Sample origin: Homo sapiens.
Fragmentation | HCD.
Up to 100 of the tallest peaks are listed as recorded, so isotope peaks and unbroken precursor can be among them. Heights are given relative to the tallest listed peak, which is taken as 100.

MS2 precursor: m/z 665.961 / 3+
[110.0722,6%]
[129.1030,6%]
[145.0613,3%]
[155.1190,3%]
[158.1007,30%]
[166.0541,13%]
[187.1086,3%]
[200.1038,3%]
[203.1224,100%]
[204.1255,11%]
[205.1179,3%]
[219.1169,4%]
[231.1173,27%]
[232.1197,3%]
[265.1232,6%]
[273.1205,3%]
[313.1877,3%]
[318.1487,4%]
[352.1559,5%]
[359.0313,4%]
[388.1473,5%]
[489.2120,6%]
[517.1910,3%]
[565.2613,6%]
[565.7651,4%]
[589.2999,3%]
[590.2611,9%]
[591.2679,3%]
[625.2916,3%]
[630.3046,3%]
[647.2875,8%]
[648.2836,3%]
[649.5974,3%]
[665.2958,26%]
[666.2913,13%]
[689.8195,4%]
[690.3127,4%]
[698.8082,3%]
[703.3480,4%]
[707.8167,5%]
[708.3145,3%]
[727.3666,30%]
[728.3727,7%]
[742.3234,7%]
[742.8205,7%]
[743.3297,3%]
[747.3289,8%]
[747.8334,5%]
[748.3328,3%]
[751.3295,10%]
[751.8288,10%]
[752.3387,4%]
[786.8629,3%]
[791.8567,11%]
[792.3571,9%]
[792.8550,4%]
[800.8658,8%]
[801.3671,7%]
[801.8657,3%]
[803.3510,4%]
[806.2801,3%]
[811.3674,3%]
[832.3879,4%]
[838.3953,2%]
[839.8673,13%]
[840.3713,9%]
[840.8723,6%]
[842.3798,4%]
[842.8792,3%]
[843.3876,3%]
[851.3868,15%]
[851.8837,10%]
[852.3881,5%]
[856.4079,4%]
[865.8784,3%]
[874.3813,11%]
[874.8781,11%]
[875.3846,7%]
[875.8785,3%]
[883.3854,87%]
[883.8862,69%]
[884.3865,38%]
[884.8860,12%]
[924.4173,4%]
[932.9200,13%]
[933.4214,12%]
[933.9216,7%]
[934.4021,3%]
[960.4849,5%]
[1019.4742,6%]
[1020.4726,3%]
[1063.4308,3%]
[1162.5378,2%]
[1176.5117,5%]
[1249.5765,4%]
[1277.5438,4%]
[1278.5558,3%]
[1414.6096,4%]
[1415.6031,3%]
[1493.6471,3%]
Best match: MVSGQDESSDKEITHSVM(ox) (0.99)
Mods: oxidation on M18; Matched intensity: 64%; Protein's organism: Homo sapiens; Observed mass: 1994.861 Da
Ion assignments: 203.1224 (a2), 883.3854 (y16²⁺), 883.8862 (y16²⁺ M+1), 884.3865 (y16²⁺ M+2), 231.1173 (b2), 851.3868 (y16-CH4SO²⁺), 166.0541 (y1), 932.9200 (y17²⁺), 839.8673 (y15²⁺), 884.8860 (y16²⁺ M+3), 933.4214 (y17²⁺ M+1), 874.3813 (y16-H2O²⁺), 874.8781 (y16-H2O²⁺ M+1), 204.1255 (a2 M+1), 851.8837 (y16-CH4SO²⁺ M+1), 590.2611 (y5), 840.3713 (y15²⁺ M+1), 747.3289 (y13²⁺), 933.9216 (y17²⁺ M+2), 875.3846 (y16-H2O²⁺ M+2), 489.2120 (y4), 110.0722 (immonium H), 265.1232 (y2), 840.8723 (y15²⁺ M+2), 852.3881 (y16-CH4SO²⁺ M+2), 747.8334 (y13²⁺ M+1), 352.1559 (y3), 388.1473 (SGQD internal), 960.4849 (y8), 703.3480 (y6), 1249.5765 (y11), 689.8195 (y12²⁺), 832.3879 (y7), 318.1487 (b3), 273.1205 (SGQ internal), 748.3328 (y13²⁺ M+2), 1493.6471 (y13), 625.2916 (y11²⁺), 591.2679 (y5 M+1), 232.1197 (b2 M+1), 187.1086 (VS internal), 145.0613 (SG internal), 875.8785 (y16-H2O²⁺ M+3), 1162.5378 (y10)